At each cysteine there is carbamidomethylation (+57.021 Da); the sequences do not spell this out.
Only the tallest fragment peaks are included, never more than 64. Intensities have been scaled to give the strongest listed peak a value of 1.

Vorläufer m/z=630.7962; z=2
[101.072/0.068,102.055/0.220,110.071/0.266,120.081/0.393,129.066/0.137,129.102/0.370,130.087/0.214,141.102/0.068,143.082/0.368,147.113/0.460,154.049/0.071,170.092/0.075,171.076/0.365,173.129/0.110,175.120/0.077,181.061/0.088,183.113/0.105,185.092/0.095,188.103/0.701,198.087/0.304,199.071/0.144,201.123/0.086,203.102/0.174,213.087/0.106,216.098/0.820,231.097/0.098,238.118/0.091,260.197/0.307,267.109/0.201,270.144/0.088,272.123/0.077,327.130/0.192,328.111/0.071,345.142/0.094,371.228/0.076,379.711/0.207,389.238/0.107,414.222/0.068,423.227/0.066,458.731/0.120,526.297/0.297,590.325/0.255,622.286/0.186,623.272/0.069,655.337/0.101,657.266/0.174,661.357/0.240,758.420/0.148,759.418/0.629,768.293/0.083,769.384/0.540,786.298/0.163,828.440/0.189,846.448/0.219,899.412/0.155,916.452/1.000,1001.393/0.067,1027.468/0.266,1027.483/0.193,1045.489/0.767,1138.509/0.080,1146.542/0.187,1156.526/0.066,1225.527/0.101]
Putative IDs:
#1 NTEFNEHELK (99%)
Chemical formula: C54H81N15O20
Monoisotopic mass: 1259.5782 Da
Share of listed intensity explained: 63%
Peak identities:
916.452 → y7+
216.098 → b2+
1045.489 → y8+
188.103 → a2+
769.384 → y6+
147.113 → y1+
120.081 → imm(F)
129.102 → y1-H2O+
260.197 → y2+
198.087 → b2-H2O+
526.297 → y4+
110.071 → imm(H)
102.055 → imm(E)
130.087 → y1-NH3+
267.109 → int EH
1027.483 → y8-H2O+
327.130 → b3-H2O+
1146.542 → y9+
622.286 → precursor-NH3++
203.102 → int TE-CO
199.071 → b2-NH3+
458.731 → y7++
389.238 → y3+
213.087 → int TE-H2O
655.337 → y5+
231.097 → int TE
345.142 → b3+
371.228 → y3-H2O+
328.111 → b3-NH3+
1001.393 → b8+

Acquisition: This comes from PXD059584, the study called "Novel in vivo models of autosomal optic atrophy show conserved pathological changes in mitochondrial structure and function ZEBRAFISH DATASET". The sample derives from Danio rerio. Experimental condition: material: larval heads. The enzyme used for digestion was trypsin. The data come from Q Exactive. Multiply charged fragments may be listed at their singly charged m/z, since the data were charge-deconvoluted.